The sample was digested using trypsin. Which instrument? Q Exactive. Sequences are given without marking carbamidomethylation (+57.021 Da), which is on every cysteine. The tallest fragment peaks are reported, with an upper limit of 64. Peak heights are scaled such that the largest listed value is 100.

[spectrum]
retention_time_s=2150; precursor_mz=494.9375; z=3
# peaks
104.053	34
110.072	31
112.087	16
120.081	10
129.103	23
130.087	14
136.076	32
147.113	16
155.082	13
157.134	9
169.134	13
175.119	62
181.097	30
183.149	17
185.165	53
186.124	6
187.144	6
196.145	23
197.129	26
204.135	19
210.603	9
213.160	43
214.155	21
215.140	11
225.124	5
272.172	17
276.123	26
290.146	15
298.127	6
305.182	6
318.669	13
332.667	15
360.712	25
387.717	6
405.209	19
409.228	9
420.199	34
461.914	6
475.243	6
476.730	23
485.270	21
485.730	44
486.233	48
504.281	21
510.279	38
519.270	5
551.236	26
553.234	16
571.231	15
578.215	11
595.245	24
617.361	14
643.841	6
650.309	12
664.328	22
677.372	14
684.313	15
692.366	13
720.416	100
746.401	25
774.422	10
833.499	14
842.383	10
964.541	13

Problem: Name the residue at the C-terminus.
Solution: R, arginine.

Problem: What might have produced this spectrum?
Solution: VPGAGHMLPITHPR
Assignment confidence: confident, 99%

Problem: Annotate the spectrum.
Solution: y6 720.416, y1 175.119, y4 510.279, PGAGH internal 420.199, immonium M 104.053, immonium H 110.072, b2 197.129, PGAGHM internal 551.236, y6 2+ 360.712, y2 272.172, immonium R-NH3 112.087, y7 833.499, a2 169.134, y13 2+ 692.366, y8 964.541, b7 650.309, y3 409.228, y12 2+ 643.841, y13 3+ 461.914, b6 519.270